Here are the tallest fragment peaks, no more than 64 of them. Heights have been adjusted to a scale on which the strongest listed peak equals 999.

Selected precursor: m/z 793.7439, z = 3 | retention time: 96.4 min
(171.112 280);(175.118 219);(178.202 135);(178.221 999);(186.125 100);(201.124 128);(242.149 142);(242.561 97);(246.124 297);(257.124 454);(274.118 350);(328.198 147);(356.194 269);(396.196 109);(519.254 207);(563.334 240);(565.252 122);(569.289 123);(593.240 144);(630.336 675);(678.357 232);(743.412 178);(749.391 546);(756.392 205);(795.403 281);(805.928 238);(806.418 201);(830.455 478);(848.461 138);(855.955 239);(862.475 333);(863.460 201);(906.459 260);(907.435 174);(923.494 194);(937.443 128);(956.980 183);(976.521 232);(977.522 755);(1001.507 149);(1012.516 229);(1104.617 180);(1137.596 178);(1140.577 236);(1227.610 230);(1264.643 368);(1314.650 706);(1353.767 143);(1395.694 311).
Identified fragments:
  175.118 y1
  563.334 y5
  678.357 y6
  749.391 y7
  862.475 y8
  1104.617 y9
  1264.643 y10
  1395.694 y11
  906.459 y15^2
  1012.516 y17^2
  257.124 b3
  356.194 b4
  328.198 a4
  242.149 int. GLA
Peptide call: AANVLVSESLMC(cam)K(gg)IADFGLAR - 99%
Mods: carbamidomethylation on C12 and a diglycine remnant of ubiquitin on K13 | Elemental formula: C102H171N29O32S2 | Error: +0.5 ppm | Matched intensity: 30% | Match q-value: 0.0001 | Source protein: Tyrosine-protein kinase Lyn (LYN, P07948) | Measured neutral mass: 2378.210 Da | Order not shown by the fragments: A1-N3, L5-V6, S7-L10, F17-A20

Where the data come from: Sample origin: Homo sapiens. Sample details: strain: HEK293T; material: cells; genotype: mysterin RING finger and RZ finger mutant (H4014N/H4509A) overexpression; extract: K-ε-GG ubiquitin remnant peptide enrichment. Proteolysis: trypsin. Data were collected with HCD fragmentation on Orbitrap Fusion Lumos.